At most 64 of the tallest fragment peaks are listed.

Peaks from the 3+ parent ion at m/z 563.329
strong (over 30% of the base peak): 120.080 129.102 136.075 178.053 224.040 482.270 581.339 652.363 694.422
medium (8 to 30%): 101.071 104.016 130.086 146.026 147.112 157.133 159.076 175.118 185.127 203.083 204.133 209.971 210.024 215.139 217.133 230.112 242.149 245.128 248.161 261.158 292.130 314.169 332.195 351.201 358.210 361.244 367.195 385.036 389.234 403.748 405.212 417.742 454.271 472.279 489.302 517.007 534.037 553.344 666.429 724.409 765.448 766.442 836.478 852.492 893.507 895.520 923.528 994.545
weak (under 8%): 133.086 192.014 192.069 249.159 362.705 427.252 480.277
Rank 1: DRPIVLTGALYQLTK (99%)
PTMs: none | Theoretical neutral mass: 1686.9669 Da | Share of listed intensity explained: 54% | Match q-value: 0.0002 | Observed mass: 1686.965 Da | Order not fixed by the main ion series: D1-I4
Peaks accounted for:
- 101.071: imm(Q)
- 129.102: y1-H2O
- 130.086: y1-NH3
- 136.075: imm(Y)
- 147.112: y1
- 230.112: internal TGA
- 242.149: internal GAL
- 248.161: y2
- 361.244: y3
- 389.234: b7-H2O(2+)
- 405.212: internal LYQ
- 417.742: b8-H2O(2+)
- 472.279: y4-NH3
- 482.270: b4
- 489.302: y4
- 553.344: a5
- 581.339: b5
- 652.363: y5
- 666.429: a6
- 694.422: b6
- 765.448: y6
- 836.478: y7
- 852.492: b8
- 893.507: y8
- 923.528: b9
- 994.545: y9

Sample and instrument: Proteins were subjected to digestion with trypsin. For these measurements the instrument was Q Exactive HF.